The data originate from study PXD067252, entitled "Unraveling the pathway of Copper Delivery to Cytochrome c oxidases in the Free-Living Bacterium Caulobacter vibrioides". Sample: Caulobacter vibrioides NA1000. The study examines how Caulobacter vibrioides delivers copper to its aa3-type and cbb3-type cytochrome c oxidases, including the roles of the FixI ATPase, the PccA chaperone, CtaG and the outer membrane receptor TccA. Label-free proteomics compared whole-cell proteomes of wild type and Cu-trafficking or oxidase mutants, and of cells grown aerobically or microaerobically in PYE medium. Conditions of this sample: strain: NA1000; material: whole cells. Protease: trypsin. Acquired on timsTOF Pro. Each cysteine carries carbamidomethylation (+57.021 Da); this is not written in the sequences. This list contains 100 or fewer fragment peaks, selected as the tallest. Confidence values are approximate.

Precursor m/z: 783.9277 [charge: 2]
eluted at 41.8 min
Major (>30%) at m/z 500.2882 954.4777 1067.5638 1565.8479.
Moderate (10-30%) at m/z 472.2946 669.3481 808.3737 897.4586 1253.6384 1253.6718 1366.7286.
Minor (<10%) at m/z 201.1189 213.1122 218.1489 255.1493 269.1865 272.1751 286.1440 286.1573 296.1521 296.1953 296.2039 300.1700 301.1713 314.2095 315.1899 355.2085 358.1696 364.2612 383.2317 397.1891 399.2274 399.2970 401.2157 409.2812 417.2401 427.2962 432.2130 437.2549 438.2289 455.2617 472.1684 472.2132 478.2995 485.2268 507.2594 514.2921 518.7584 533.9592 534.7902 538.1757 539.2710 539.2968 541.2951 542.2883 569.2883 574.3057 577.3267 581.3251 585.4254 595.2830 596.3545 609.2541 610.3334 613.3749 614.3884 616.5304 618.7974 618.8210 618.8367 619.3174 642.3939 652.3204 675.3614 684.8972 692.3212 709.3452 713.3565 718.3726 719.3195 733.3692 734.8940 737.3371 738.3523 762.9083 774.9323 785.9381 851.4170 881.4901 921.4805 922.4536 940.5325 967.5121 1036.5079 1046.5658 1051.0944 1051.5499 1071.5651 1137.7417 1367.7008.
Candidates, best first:
* VTLWIGDLQWHAK 99%
Theoretical neutral mass: 1565.8354 Da; Error: +3.4 ppm; Share of listed intensity explained: 50%; Protein's organism: Caulobacter vibrioides; Measured neutral mass: 1565.841 Da; Residues whose order the peaks leave open: V1-T2, D7-L8, A12-K13
Fragment ions: 218.15: y2; 272.18: internal LW-CO; 296.20: b3-H2O; 300.17: internal LW; 314.21: b3; 355.21: y3; 399.23: internal IGDL; 401.22: internal TLW; 472.29: a4; 500.29: b4; 541.30: y4; 613.37: b5; 618.82: y10-NH3^2; 652.32: y5-NH3; 669.35: y5; 675.36: b11^2; 774.93: parent-H2O^2; 897.46: y7; 954.48: y8; 1067.56: y9; 1253.64: y10; 1366.73: y11